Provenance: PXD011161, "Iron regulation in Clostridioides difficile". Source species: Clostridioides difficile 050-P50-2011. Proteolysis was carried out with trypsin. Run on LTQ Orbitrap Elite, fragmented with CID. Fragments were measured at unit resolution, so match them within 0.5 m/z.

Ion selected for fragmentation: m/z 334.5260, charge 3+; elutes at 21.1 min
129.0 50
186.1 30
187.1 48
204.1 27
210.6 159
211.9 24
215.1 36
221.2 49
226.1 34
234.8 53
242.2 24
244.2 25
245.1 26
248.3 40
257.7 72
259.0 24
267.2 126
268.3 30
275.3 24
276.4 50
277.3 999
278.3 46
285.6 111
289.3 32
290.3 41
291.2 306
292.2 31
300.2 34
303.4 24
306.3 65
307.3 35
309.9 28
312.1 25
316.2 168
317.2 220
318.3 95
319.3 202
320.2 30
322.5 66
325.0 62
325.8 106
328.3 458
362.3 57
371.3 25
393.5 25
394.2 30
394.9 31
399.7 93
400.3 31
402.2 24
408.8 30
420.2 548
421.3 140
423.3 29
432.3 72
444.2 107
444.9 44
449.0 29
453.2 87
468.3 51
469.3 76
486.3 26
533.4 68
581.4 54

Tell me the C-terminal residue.
Lysine, written K.

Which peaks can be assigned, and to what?
204.1  y2
267.2  y5^2
285.6  b6^2
319.3  y3
399.7  b8^2 or y8-H2O^2
432.3  y4
469.3  b5
533.4  y5

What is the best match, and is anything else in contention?
GKPSVTLDGK (0.95)

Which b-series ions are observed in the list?
b5 and b6.